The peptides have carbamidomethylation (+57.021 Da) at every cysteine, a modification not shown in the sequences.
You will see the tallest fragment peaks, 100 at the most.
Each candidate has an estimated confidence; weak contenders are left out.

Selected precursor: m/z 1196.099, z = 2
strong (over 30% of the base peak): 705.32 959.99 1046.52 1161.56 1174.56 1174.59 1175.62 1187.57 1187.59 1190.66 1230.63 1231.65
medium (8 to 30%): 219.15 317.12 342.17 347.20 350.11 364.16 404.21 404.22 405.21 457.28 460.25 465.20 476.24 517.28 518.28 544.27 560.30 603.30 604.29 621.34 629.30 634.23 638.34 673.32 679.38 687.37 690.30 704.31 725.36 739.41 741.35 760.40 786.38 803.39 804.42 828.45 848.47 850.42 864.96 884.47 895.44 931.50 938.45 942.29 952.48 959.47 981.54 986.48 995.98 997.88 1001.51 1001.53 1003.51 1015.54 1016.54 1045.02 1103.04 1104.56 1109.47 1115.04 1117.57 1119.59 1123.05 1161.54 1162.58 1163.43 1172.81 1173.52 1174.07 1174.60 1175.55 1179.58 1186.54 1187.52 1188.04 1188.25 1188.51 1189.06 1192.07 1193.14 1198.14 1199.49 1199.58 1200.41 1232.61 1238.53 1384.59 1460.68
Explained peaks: -
Proposed sequence: not identified

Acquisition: Sample origin: Candidatus Lokiarchaeum ossiferum. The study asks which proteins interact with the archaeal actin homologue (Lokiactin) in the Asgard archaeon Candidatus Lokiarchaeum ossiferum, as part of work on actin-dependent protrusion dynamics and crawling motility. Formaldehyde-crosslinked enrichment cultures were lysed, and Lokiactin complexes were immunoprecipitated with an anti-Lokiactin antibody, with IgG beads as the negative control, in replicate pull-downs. Sample details: material: formaldehyde-crosslinked cell lysate; treatment: IgG beads (control); extract: immunoprecipitation, on-bead digest. Proteins were digested with trypsin. Data were collected on timsTOF HT.